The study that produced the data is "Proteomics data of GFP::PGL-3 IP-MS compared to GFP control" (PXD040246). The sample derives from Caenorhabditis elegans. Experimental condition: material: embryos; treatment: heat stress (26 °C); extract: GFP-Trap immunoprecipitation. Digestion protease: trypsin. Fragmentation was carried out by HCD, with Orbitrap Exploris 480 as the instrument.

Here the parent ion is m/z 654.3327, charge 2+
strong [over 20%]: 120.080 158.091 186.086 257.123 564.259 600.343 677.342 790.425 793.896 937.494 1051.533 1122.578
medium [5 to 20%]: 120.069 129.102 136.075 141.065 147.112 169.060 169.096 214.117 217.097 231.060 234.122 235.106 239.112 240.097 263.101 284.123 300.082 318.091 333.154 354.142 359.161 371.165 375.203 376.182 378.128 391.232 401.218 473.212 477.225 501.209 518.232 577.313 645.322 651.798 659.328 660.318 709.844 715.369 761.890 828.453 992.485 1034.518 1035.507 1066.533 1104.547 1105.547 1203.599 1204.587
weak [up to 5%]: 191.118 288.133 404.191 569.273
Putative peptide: NAANFILSTNDK, 99%
Modified residues: none
Error: -0.7 ppm
Explained intensity: 71%
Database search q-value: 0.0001
Precursor neutral mass: 1306.651 Da
Order taken from the database: N1-A2, N10-D11
What each peak is: Imm-F = 120.08; y1-H2O = 129.10; y1 = 147.11; a2 = 158.09; b2-NH3 = 169.06; b2 = 186.09; b3-H2O = 239.11; b3-NH3 = 240.10; b3 = 257.12; int ANF = 333.15; b4-NH3 = 354.14; b4 = 371.17; int NFI = 375.20; y3 = 376.18; int AANF = 404.19; y4 = 477.23; b5-NH3 = 501.21; b5 = 518.23; y5 = 564.26; precursor-H2O(2+) = 645.32; y6-H2O = 659.33; y6-NH3 = 660.32; y6 = 677.34; y7 = 790.43; y8 = 937.49; y9-NH3 = 1034.52; y9 = 1051.53; y10-NH3 = 1105.55; y10 = 1122.58